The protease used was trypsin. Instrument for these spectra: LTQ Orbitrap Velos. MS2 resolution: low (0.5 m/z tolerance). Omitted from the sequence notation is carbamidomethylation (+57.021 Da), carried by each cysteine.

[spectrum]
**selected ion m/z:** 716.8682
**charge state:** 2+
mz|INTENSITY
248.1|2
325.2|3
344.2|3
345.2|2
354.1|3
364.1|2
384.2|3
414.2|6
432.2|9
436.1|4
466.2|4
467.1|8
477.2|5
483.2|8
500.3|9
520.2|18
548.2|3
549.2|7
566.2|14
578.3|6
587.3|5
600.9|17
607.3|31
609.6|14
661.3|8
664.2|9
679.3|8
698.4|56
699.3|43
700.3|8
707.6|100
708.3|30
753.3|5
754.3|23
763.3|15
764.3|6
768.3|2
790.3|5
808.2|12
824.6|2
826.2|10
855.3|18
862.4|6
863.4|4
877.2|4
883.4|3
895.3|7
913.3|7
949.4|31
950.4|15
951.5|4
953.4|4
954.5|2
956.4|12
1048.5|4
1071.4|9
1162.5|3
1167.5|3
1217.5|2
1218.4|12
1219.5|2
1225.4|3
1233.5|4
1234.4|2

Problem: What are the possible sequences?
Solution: LTFDTTFSPNTGK[+4.0251] - 99%

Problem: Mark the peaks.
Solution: 344.2: b3-H2O, 477.2: b4, 520.2: y5, 578.3: b5, 600.9: y11-H2O^2, 607.3: y6, 609.6: y11^2, 661.3: b6-H2O, 679.3: b6, 707.6: parent-H2O^2, 754.3: y7, 808.2: b7-H2O, 826.2: b7, 855.3: y8, 895.3: b8-H2O, 913.3: b8, 956.4: y9, 1071.4: y10, 1218.4: y11, 1219.5: y11 iso1, 1225.4: b11

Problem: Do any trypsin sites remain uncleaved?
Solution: Missed cleavages: none.

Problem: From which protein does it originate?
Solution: Non-selective voltage-gated ion channel VDAC2 (VDAC2, P45880), residues 108 to 120.